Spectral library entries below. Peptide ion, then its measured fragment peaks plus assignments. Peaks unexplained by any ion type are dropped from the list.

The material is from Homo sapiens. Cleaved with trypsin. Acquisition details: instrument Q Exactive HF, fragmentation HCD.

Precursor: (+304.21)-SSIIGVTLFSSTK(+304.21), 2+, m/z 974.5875
> 451.321 : 100 = y1
> 592.364 : 85 = b3
> 705.448 : 70 = b4
> 762.470 : 54 = b5
> 305.215 : 53 = tag ion
> 726.433 : 52 = y4
> 861.538 : 51 = b6
> 479.280 : 48 = b2
> 1243.725 : 41 = y9
> 873.502 : 40 = y5
> 1087.635 : 38 = y7
> 962.587 : 37 = b7
> 392.247 : 32 = b1
> 639.401 : 31 = y3
> 564.368 : 30 = a3
> 552.369 : 27 = y2
> 986.586 : 21 = y6
> 1356.809 : 18 = y10
> 1222.741 : 17 = b9
> 944.576 : 16 = b7-H2O
Match confidence: firm

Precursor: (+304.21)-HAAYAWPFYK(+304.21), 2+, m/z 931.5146
> 858.506 : 100 = y4
> 442.274 : 75 = b1
> 818.450 : 71 = b5
> 513.312 : 61 = b2
> 584.349 : 58 = b3
> 747.413 : 55 = b4
> 451.321 : 51 = y1
> 414.279 : 38 = a1
> 614.385 : 32 = y2
> 305.215 : 30 = tag ion
> 1004.529 : 21 = b6
> 976.536 : 18 = a6
> 719.417 : 16 = a4
> 1044.587 : 16 = y5
> 761.453 : 9 = y3
> 485.318 : 9 = a2
> 556.354 : 8 = a3
> 790.453 : 7 = a5
> 159.092 : 7 = W immonium
> 245.129 : 6 = PF internal
> 1115.629 : 5 = y6
Match confidence: firm